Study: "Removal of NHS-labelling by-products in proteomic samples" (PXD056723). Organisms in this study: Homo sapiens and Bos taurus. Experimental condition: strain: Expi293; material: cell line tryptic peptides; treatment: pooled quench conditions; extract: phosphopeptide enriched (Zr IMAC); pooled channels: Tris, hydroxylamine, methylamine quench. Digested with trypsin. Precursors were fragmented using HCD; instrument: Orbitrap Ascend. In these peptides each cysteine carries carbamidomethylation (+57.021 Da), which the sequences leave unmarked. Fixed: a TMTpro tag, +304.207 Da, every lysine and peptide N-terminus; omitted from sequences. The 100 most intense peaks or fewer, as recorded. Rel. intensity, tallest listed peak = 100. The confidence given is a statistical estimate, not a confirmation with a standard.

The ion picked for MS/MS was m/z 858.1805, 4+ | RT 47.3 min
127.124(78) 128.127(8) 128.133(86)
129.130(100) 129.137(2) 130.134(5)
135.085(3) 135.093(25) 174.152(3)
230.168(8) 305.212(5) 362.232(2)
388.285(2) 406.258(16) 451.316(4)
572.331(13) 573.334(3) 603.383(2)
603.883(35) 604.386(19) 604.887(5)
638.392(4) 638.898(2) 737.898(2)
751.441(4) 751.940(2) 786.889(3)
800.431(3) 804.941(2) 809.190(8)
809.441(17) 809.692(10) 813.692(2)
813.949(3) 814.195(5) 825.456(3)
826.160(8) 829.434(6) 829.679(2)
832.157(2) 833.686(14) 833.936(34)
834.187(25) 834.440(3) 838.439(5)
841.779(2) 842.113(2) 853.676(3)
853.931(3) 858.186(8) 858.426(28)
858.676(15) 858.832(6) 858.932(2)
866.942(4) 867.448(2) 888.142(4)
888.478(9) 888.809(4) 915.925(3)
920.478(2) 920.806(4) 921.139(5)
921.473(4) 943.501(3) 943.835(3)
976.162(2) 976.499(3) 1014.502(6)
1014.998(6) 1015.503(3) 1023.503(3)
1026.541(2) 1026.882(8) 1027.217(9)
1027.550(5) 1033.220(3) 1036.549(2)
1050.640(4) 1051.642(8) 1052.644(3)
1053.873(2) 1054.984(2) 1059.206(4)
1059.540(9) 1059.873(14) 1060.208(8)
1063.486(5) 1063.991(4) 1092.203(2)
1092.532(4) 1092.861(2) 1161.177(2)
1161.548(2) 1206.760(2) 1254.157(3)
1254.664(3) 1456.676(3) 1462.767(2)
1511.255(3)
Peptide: TPS(ph)PKEEDEEPES(ph)PPEKK
Assignment confidence: almost certain
Competing matches: none
Chemical formula: C119[13C]28H239N25[15N]8O54P2
Theoretical neutral mass: 3428.7148 Da
Error: -6.4 ppm
Cleavages seen: 5 of 17
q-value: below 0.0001
Taxon: Homo sapiens
Measured neutral mass: 3428.693 Da
Annotated peaks: 129.130 (tag reporter); 128.133 (tag reporter); 127.124 (tag reporter); 603.883 (y5²⁺); 833.936 (prec-H3PO4⁴⁺ 13C); 834.187 (prec-H3PO4⁴⁺ 13C2); 604.386 (y5²⁺ 13C); 406.258 (b1); 833.686 (prec-H3PO4⁴⁺); 572.331 (b3-H3PO4); 128.127 (tag reporter); 1063.486 (b13-H3PO4²⁺); 604.887 (y5²⁺ 13C2); 130.134 (tag reporter); 305.212 (cleaved tag); 1063.991 (b13-H3PO4²⁺ 13C); 751.441 (y8-H3PO4²⁺); 451.316 (y1); 638.392 (y6-H3PO4²⁺); 866.942 (b10-H3PO4²⁺); 573.334 (b3-H3PO4 13C); 915.925 (b10²⁺); 800.431 (y8²⁺); 853.931 (prec-NH3⁴⁺); 834.440 (prec-H3PO4⁴⁺ 13C3); 853.676 (prec-H2O⁴⁺); 786.889 (b8²⁺); 638.898 (y6-H3PO4²⁺ 13C); 737.898 (b8-H3PO4²⁺); 129.137 (tag reporter); 1206.760 (y5); 867.448 (b10-H3PO4²⁺ 13C); 751.940 (y8-H3PO4²⁺ 13C)